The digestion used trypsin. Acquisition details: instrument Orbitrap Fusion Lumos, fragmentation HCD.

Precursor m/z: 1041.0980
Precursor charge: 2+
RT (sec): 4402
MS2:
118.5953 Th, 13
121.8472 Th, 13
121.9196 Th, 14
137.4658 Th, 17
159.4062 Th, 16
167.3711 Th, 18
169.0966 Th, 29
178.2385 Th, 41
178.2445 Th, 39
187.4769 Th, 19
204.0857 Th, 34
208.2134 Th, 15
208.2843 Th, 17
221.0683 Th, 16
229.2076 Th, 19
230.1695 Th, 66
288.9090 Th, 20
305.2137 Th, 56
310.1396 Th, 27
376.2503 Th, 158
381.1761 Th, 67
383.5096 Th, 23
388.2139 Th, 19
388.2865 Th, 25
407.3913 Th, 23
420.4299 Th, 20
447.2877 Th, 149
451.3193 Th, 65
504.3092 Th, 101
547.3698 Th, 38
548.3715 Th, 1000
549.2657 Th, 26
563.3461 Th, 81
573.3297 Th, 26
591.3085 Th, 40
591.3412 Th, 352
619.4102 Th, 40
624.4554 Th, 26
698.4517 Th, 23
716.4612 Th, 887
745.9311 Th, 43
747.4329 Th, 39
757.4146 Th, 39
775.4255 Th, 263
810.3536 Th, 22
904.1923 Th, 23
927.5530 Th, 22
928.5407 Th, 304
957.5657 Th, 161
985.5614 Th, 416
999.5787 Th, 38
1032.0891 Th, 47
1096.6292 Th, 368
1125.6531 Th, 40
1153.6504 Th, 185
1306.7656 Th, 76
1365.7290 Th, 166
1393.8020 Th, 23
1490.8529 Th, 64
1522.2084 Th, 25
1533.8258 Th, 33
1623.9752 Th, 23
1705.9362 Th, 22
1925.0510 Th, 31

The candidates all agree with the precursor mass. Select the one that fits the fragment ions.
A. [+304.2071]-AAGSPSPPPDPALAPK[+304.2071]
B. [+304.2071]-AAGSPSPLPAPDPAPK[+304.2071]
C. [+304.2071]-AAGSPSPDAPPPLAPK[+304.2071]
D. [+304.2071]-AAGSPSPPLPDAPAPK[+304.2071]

The answer is B.

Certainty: high, 99%
Peak labels:
mz,ion
169.0966,internal PA
305.2137,whole tag
310.1396,internal PDP
376.2503,b1
381.1761,internal PAPD
447.2877,b2
451.3193,y1
504.3092,b3
548.3715,y2
549.2657,internal PAPDPA
563.3461,a4
573.3297,b4-H2O
591.3085,internal PLPAPD
591.3412,b4
619.4102,y3
698.4517,y4-H2O
716.4612,y4
745.9311,y12²⁺
747.4329,a6
757.4146,b6-H2O
775.4255,b6
928.5407,y6
957.5657,a8
985.5614,b8
999.5787,y7
1032.0891,p-H2O²⁺
1096.6292,y8
1125.6531,a10
1153.6504,b10
1306.7656,y10
1365.7290,b12
1393.8020,y11
1490.8529,y12
1533.8258,b14
1705.9362,y15